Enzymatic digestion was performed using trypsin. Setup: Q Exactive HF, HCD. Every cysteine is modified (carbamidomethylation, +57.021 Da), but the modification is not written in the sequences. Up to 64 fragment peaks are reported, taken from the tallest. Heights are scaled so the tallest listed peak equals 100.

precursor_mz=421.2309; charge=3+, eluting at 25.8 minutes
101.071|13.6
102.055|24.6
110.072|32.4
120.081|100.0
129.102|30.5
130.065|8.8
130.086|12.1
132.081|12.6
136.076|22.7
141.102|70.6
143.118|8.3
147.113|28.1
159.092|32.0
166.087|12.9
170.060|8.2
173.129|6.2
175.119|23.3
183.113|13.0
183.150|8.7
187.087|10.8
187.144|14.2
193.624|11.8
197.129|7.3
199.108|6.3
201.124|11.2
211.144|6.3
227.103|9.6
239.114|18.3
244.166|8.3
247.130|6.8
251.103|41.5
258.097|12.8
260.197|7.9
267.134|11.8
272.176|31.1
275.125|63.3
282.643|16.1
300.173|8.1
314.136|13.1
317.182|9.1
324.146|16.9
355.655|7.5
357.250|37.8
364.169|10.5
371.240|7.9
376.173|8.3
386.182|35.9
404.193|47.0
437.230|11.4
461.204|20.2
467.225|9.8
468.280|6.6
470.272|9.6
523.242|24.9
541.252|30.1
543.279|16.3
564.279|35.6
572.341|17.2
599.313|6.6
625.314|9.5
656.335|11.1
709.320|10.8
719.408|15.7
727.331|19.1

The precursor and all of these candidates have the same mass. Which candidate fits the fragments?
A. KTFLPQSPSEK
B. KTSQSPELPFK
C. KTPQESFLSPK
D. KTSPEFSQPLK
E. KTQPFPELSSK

The answer is D, KTSPEFSQPLK.

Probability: 0.99
Peak assignments: immonium Q = 101.07; immonium E = 102.06; immonium F = 120.08; y1-H2O = 129.10; y1-NH3 = 130.09; y1 = 147.11; b4-NH3++ = 199.11; y2 = 260.20; internal SPE = 314.14; b3 = 317.18; y3 = 357.25; internal SPEF = 461.20; y4-NH3 = 468.28; b5 = 543.28; y5 = 572.34; y6 = 719.41